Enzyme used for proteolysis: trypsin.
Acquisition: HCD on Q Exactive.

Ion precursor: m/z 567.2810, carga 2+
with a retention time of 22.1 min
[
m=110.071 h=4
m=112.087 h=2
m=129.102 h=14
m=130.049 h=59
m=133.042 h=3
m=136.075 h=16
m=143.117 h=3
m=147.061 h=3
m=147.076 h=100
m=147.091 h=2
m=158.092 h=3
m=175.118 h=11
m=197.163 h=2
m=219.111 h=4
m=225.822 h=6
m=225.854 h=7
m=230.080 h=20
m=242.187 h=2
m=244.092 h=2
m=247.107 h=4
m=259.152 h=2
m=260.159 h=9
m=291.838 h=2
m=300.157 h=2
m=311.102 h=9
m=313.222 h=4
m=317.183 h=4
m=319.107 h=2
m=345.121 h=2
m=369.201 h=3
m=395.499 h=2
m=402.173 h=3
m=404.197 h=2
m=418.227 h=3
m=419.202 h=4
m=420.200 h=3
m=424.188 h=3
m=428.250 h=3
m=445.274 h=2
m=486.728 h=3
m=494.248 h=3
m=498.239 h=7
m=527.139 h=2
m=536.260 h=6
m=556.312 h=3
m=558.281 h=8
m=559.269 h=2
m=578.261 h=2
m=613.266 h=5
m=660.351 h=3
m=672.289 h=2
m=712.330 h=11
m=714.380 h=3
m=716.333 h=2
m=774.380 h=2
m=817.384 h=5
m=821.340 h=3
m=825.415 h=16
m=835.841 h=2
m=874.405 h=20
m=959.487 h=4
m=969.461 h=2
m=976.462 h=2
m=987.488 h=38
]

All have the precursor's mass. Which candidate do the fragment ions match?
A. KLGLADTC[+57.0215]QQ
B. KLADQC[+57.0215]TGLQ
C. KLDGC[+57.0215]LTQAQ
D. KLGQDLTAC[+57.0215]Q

Choice B, KLADQC[+57.0215]TGLQ.

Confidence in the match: 99%
Matched peaks: 147.076 y1 | 130.049 y1-NH3 | 987.488 b9 | 874.405 b8 | 260.159 y2 | 558.281 p-H2O^2 | 817.384 b7 | 959.487 a9 | 313.222 b3 | 317.183 y3 | 418.227 y4 | 494.248 b9^2 | 133.042 imm C(cam) | 556.312 b5 | 821.340 y7 | 428.250 b4 | 300.157 y3-NH3 | 319.107 internal C[+57.0215]TG | 242.187 b2 | 716.333 b6 | 578.261 y5 | 244.092 internal DQ